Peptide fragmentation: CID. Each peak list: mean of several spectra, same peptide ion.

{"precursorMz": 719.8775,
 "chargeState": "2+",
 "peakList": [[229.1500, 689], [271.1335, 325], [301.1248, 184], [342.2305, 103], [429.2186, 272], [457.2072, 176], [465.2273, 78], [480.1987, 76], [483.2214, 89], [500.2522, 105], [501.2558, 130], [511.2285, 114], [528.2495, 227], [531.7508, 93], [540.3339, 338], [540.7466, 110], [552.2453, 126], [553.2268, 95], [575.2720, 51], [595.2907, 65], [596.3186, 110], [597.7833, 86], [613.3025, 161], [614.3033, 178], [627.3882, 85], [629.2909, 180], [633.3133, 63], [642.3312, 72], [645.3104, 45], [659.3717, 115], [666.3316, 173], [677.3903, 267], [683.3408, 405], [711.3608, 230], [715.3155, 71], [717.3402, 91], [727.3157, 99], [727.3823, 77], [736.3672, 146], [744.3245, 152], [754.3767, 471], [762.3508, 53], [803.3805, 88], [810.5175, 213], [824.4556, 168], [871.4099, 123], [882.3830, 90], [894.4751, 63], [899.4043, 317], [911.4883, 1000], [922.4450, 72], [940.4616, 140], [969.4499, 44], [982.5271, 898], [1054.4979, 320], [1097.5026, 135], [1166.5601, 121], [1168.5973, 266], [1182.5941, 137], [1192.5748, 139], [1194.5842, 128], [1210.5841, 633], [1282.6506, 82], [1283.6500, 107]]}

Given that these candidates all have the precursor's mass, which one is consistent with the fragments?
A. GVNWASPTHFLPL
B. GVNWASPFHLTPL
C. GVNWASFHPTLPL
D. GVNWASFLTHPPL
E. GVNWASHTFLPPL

Pick C, GVNWASFHPTLPL.

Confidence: very high, 99%
Peaks accounted for:
* 229.1500 = y2
* 342.2305 = y3
* 540.3339 = y5
* 677.3903 = y6
* 824.4556 = y7
* 911.4883 = y8
* 982.5271 = y9
* 1168.5973 = y10
* 1282.6506 = y11
* 271.1335 = b3
* 457.2072 = b4
* 528.2495 = b5
* 762.3508 = b7
* 899.4043 = b8
* 1097.5026 = b10
* 1210.5841 = b11
* 659.3717 = y6-H2O
* 633.3133 = y11-NH3 2+
* 511.2285 = b5-NH3
* 744.3245 = b7-H2O
* 882.3830 = b8-NH3
* 540.7466 = b10-NH3 2+
* 1192.5748 = b11-H2O
* 645.3104 = b12-H2O 2+
* 429.2186 = a4
* 500.2522 = a5
* 871.4099 = a8
* 1182.5941 = a11
* 711.3608 = parent-NH3 2+
* 301.1248 = internal-NW
* 483.2214 = internal-FHPT
* 1283.6500 = y11 iso1